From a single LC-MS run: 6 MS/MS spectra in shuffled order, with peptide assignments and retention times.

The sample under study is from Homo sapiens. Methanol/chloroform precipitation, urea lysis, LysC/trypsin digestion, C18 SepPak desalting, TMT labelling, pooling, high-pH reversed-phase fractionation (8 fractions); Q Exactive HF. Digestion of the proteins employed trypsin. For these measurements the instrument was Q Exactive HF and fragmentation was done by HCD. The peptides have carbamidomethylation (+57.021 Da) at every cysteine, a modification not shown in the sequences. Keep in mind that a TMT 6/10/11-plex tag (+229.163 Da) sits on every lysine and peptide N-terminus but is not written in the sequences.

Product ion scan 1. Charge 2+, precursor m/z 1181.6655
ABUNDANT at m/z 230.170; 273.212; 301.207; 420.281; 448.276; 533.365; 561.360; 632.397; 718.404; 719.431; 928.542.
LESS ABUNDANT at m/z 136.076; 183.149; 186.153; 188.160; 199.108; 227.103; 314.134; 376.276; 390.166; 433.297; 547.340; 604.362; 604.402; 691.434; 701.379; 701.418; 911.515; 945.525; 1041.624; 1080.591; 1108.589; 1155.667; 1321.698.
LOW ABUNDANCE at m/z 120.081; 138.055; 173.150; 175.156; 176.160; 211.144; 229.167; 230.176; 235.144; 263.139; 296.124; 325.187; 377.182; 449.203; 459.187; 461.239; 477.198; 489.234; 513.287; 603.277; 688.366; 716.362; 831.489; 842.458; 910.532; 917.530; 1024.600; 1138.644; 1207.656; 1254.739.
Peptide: AFLASPEYVNLPINGNGK
P(correct): 99%
Fragment assignments: imm. F 120.081; imm. Y 136.076; internal-LP-CO 183.149; internal-PE-CO 199.108; internal-LP 211.144; internal-PE 227.103; cleaved tag 230.170; internal-YV-CO 235.144; internal-YV 263.139; a1 273.212; internal-SPE-H2O 296.124; b1 301.207; internal-SPE 314.134; internal-NLP 325.187; y1 376.276; internal-YVN 377.182; internal-PEY 390.166; a2 420.281; y2 433.297; b2 448.276; internal-SPEY 477.198; internal-PEYV 489.234; a3 533.365; y3 547.340; b3 561.360; internal-PEYVN 603.277; y4 604.362; a4 604.402; b4 632.397; a5 691.434; y5-NH3 701.379; b5-H2O 701.418; internal-PEYVNL 716.362; y5 718.404; b5 719.431; y6 831.489; y7-NH3 911.515; a7 917.530; y7 928.542; b7 945.525; y8-NH3 1024.600; y8 1041.624; a8 1080.591; b8 1108.589; y9-NH3 1138.644; y9 1155.667; b9 1207.656; y10 1254.739; b10 1321.698
Elution time: 117.5 minutes

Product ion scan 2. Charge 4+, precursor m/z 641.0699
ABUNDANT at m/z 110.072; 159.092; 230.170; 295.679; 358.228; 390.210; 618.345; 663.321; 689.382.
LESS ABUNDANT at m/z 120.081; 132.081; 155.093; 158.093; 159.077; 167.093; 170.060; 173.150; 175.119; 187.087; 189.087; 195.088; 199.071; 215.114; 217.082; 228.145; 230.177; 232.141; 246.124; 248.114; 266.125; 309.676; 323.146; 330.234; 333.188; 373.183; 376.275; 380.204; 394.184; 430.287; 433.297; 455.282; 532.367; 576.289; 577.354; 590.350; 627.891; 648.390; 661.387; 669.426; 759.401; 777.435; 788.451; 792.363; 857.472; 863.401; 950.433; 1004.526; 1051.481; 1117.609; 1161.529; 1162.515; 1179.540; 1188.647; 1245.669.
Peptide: QPYAVSELAGHQTSAESWGTGR
P(correct): 99%
Fragment assignments: imm. H 110.072; y1-NH3 158.093; internal-SA 159.077; imm. W 159.092; internal-GH-CO 167.093; y1 175.119; internal-TS 189.087; internal-GH 195.088; internal-SE-H2O 199.071; y2-NH3 215.114; internal-SE 217.082; cleaved tag 230.170; y2 232.141; internal-HQ 266.125; internal-GHQ 323.146; a1 330.234; y3 333.188; b1 358.228; y4-NH3 373.183; y4 390.210; internal-AGHQ 394.184; b2 455.282; y5 576.289; a3 590.350; b3 618.345; a4 661.387; y6 663.321; b4 689.382; b5 788.451; y7 792.363; b6-H2O 857.472; y8 863.401; y9 950.433; b7 1004.526; y10 1051.481; b8 1117.609; y11-H2O 1161.529; y11-NH3 1162.515; y11 1179.540; b9 1188.647; b10 1245.669
Elution time: 65.4 minutes

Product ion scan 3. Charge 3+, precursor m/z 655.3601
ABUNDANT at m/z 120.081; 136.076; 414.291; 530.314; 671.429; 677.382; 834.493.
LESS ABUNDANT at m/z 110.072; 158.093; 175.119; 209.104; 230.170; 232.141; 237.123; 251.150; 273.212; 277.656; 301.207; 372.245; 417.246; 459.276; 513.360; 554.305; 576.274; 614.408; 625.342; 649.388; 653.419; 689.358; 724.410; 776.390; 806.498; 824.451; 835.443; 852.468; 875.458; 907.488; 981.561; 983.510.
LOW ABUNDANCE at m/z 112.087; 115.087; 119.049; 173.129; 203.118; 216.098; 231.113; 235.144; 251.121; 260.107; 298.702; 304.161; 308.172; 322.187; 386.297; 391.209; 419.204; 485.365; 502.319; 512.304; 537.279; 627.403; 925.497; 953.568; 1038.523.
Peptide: ALVTGYFMQVAHLER
P(correct): 99%
Fragment assignments: imm. H 110.072; imm. R-NH3 112.087; imm. F 120.081; imm. Y 136.076; y1-NH3 158.093; y1 175.119; internal-AH 209.104; cleaved tag 230.170; internal-HL 251.150; internal-MQ 260.107; a1 273.212; y4^2 277.656; b1 301.207; y2 304.161; internal-VAH 308.172; internal-AHL 322.187; a2 386.297; b2 414.291; y3 417.246; a3 485.365; b3 513.360; y4-NH3 537.279; y4 554.305; b4 614.408; y5 625.342; b5-H2O 653.419; b5 671.429; y6 724.410; a6 806.498; b6 834.493; y7-NH3 835.443; y7 852.468; a7 953.568; b7 981.561; y8 983.510
Further peaks fit a co-eluting peptide: AASAFFTYVSLSQEGR (3+, m/z 655.01): y2 232.141; b2 372.245; b3 459.276; b4 530.314; y5 576.274; b5 677.382; y6 689.358; y7 776.390; b6 824.451; y8 875.458; b7 925.497; y9 1038.523
Elution time: 114.1 minutes

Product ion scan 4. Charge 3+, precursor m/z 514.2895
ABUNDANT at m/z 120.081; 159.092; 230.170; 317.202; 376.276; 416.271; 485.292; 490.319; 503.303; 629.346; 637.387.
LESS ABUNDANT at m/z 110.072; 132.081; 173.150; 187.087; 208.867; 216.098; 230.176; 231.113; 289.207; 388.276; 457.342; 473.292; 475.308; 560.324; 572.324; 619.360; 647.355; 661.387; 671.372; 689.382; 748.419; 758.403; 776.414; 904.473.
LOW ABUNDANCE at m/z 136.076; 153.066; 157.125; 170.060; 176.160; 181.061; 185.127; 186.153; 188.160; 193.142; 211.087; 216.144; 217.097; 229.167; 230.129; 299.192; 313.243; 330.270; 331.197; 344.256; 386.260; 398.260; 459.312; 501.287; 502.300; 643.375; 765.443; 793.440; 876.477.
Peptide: SVSWSQFNK
P(correct): 99%
Fragment assignments: imm. F 120.081; imm. W 159.092; internal-SQ 216.098; cleaved tag 230.170; a1 289.207; b1 317.202; y1 376.276; a2 388.276; b2-H2O 398.260; b2 416.271; y2-NH3 473.292; a3 475.308; b3-H2O 485.292; y2 490.319; b3 503.303; y3 637.387; a4 661.387; b4-H2O 671.372; b4 689.382; y4-NH3 748.419; b5-H2O 758.403; y4 765.443; b5 776.414; a6 876.477; b6 904.473
Elution time: 72.0 minutes

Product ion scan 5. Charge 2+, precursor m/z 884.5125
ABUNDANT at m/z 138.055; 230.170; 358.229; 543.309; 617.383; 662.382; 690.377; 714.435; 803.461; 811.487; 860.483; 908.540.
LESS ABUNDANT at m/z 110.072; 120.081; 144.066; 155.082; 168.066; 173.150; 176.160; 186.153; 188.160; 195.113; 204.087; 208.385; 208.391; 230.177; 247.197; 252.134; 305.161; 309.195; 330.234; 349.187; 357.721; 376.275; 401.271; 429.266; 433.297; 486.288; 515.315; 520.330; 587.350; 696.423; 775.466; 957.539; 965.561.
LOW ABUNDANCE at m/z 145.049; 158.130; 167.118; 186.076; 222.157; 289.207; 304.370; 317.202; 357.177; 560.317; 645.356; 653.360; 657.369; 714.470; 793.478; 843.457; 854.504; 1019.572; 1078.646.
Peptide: QAGGFLGPPPPSGK
P(correct): 99%
Fragment assignments: imm. F 120.081; internal-GP 155.082; internal-PP-CO 167.118; internal-PP 195.113; cleaved tag 230.170; internal-GPP 252.134; a1 330.234; internal-GPPP 349.187; b1 358.229; y1 376.275; a2 401.271; b2 429.266; y2 433.297; b3 486.288; a4 515.315; y3 520.330; b4 543.309; y4 617.383; a5 662.382; b5 690.377; y5-H2O 696.423; y5 714.435; a6 775.466; y6-H2O 793.478; b6 803.461; y6 811.487; b7-NH3 843.457; b7 860.483; y7 908.540; b8 957.539; y8 965.561; y9 1078.646
Elution time: 64.6 minutes

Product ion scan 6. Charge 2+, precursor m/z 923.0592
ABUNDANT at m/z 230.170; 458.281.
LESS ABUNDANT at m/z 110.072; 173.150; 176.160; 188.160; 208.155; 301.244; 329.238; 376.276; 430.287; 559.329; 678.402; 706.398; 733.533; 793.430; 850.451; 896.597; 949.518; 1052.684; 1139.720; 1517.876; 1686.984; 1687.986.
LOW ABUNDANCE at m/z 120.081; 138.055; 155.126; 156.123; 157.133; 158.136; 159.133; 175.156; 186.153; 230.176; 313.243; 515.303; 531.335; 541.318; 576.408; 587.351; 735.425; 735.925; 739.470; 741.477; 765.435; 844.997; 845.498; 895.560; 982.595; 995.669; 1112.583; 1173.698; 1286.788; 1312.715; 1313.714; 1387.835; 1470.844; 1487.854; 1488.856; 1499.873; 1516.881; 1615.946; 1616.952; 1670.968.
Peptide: VETFSGVYKK
P(correct): 99%
Fragment assignments: imm. F 120.081; cleaved tag 230.170; a1 301.244; b1 329.238; y1 376.276; a2 430.287; b2 458.281; a3 531.335; b3-H2O 541.318; b3 559.329; a4 678.402; b4 706.398; y2 733.533; b9^2 735.425; b9^2 isotope 735.925; a5 765.435; b5 793.430; b6 850.451; y3 896.597; b7 949.518; y4 995.669; y5 1052.684; b8 1112.583; y6 1139.720; y7 1286.788; y8 1387.835; y9 1516.881; y9 isotope 1517.876
Elution time: 64.2 minutes